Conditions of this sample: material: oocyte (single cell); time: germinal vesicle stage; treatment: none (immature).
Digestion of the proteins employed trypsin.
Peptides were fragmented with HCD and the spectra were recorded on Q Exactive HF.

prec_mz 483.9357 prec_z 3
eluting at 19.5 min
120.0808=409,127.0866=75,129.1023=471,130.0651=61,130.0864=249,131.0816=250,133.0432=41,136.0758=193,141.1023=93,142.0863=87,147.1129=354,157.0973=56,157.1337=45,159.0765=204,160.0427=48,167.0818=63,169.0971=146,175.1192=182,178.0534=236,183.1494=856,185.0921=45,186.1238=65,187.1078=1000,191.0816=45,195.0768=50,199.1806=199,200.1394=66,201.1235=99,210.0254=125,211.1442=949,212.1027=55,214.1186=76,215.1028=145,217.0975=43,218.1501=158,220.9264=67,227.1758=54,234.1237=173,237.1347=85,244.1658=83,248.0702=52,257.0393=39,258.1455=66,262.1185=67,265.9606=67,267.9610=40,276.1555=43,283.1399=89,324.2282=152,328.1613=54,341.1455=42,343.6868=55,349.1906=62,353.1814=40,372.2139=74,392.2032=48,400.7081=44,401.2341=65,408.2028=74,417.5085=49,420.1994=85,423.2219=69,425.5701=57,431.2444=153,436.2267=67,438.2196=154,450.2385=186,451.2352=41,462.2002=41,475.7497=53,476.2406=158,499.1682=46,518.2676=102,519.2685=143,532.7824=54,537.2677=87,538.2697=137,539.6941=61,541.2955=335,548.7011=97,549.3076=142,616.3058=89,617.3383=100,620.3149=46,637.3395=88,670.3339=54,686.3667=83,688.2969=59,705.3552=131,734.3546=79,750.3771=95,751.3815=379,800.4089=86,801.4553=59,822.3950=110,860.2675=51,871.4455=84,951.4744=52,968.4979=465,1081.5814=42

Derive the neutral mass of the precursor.
From (m/z − 1.00728) × 3 we get 1448.785 Da.

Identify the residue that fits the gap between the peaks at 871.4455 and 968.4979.
The spacing of 97.0524 matches proline (P), whose residue mass is 97.0528.

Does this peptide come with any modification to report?
Modifications to report: none.

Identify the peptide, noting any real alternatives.
ASPLLPANHVTMAK, probability 99%

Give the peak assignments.
y1-H2O+ 129.1023 | y1-NH3+ 130.0864 | a2+ 131.0816 | y1+ 147.1129 | b2+ 159.0765 | y2-H2O+ 200.1394 | y2-NH3+ 201.1235 | y2+ 218.1501 | internal PAN 283.1399 | internal PLL 324.2282 | y6++ 343.6868 | y3+ 349.1906 | y7++ 400.7081 | internal PANH 420.1994 | y12+++ 431.2444 | y8++ 436.2267 | y4+ 450.2385 | y9-H2O++ 475.7497 | y9-NH3++ 476.2406 | internal PANHV 519.2685 | y10-NH3++ 532.7824 | y10++ 541.2955 | y5+ 549.3076 | internal PANHVT 620.3149 | y6+ 686.3667 | y7+ 800.4089 | y8+ 871.4455 | y9-NH3+ 951.4744 | y9+ 968.4979 | y10+ 1081.5814